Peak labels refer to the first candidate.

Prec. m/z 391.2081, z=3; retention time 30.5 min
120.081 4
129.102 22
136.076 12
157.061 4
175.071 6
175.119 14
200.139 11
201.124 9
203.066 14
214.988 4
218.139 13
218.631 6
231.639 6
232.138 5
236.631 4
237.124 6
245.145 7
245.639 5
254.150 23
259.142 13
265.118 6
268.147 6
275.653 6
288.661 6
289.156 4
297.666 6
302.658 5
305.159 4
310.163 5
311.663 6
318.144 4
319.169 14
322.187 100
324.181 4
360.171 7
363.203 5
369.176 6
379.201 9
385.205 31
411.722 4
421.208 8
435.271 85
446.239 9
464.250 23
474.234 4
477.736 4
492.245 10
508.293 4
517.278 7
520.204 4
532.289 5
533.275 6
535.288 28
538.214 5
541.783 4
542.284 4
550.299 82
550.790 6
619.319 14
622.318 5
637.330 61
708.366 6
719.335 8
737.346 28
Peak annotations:
- immonium F, 120.08
- immonium Y, 136.08
- int. SD-CO, 175.07
- y1, 175.12
- b2, 200.14
- int. SD, 203.07
- y3++, 218.14
- int. YT-CO, 237.12
- b5-H2O++, 259.14
- int. YT, 265.12
- b5++, 268.15
- y4++, 275.65
- b6-H2O++, 302.66
- y2-NH3, 305.16
- y5-H2O++, 310.16
- b6++, 311.66
- y5++, 319.17
- y2, 322.19
- b7-H2O++, 360.17
- b3, 363.20
- b7++, 369.18
- precursor-H2O+++, 385.21
- y3, 435.27
- b4-H2O, 446.24
- b4, 464.25
- y8-H2O++, 477.74
- b5-H2O, 517.28
- y4-H2O, 532.29
- y4-NH3, 533.28
- b5, 535.29
- y9-H2O++, 541.78
- y9-H2O++ M+1, 542.28
- y4, 550.30
- y9++, 550.79
- y5-H2O, 619.32
- b6, 622.32
- y5, 637.33
- y6, 708.37
- b7-H2O, 719.34
- b7, 737.35
Peptide call: AKYTASDLFR
Confidence: 0.99
PTMs: none; Chemical formula: C53H82N14O16; Calculated monoisotopic mass: 1170.6033 Da; Error: -0.7 ppm; Explained intensity: 81%; Backbone bonds with an ion: 9 of 9; Precursor neutral mass: 1170.602 Da; Order not shown by the fragments: none

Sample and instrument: The sample: run type: standard. How were the ions fragmented? By HCD. Origin: chemical peptide synthesis.